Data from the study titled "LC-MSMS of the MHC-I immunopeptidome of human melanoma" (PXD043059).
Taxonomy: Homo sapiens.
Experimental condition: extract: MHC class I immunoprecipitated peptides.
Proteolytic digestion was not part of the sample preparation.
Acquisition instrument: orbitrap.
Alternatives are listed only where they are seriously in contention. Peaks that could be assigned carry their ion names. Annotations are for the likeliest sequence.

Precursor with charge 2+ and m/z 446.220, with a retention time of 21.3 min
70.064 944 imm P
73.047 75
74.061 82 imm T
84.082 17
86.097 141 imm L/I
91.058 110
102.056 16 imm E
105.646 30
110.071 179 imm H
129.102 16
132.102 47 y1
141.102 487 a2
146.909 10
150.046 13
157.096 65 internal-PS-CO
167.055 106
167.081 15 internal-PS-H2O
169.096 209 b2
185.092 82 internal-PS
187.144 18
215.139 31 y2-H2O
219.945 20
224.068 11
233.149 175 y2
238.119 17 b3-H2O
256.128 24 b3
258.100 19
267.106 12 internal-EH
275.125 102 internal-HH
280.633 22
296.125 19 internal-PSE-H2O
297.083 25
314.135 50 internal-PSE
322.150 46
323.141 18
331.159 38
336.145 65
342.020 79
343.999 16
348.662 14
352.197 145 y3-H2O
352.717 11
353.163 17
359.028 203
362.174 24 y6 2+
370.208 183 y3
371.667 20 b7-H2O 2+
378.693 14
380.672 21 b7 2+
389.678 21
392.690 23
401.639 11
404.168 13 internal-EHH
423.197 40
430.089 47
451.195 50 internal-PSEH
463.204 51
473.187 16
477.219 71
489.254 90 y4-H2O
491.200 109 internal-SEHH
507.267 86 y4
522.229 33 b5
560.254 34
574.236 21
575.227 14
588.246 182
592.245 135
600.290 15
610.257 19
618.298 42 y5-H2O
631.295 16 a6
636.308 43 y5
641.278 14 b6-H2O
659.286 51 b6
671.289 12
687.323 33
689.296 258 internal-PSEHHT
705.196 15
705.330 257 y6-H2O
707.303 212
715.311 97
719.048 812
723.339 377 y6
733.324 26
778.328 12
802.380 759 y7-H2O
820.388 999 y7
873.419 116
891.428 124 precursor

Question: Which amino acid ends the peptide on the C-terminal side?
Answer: That is leucine or isoleucine (L/I).

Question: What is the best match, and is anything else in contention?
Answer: {"APSEHHTL": "almost certain"}

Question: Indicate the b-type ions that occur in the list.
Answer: b2, b3, b5, b6 and b7.

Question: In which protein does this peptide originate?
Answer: Protein prune homolog 2 (PRUNE2, Q8WUY3), residues 1200 to 1207.

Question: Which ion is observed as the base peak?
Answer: m/z 820.388: y7, the last 7 residues (PSEHHTL), charge 1+.

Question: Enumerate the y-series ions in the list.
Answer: y1, y2, y3, y4, y5, y6 and y7.